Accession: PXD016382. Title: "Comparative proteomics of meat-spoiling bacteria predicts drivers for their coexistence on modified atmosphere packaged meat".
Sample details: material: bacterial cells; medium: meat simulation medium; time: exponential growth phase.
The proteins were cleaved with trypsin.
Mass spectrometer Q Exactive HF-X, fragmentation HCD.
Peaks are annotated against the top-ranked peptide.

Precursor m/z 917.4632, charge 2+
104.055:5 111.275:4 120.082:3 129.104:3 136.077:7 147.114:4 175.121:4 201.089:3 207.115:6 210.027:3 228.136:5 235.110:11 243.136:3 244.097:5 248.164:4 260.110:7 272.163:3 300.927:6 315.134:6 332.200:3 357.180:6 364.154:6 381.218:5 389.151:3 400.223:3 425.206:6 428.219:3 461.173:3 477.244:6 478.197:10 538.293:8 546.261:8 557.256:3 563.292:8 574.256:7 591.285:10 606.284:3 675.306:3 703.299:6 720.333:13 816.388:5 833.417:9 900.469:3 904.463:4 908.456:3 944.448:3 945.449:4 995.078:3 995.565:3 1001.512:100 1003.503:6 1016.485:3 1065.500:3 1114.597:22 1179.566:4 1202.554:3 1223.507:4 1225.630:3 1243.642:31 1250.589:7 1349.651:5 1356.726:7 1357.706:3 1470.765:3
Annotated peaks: 136.08 [immonium Y], 175.12 [y1], 201.09 [internal AE], 207.12 [a2], 228.14 [internal NI], 235.11 [b2], 243.14 [internal IE], 244.10 [internal EN], 315.13 [internal AEN], 357.18 [internal ENI], 364.15 [b3], 428.22 [internal AENI], 461.17 [b4-17], 477.24 [y4], 478.20 [b4], 563.29 [a5], 574.26 [b5-17], 591.29 [b5], 606.28 [y5], 703.30 [b6-17], 720.33 [b6], 816.39 [b7-17], 833.42 [b7], 904.46 [y8], 908.46 [parent-18^2], 1001.51 [b9], 1114.60 [b10], 1225.63 [y11-18], 1243.64 [y11], 1356.73 [y12], 1357.71 [b12], 1470.77 [y13]
Suggested sequence: YAENIELPALNESQSR [confident, 99%]
Modifications: none
Chemical formula: C78H124N22O29
Monoisotopic mass: 1832.8905 Da
Backbone bonds with an ion: 12 of 15
Neutral mass: 1832.912 Da
Residues the ladder does not order: Y1-A2, S13-S15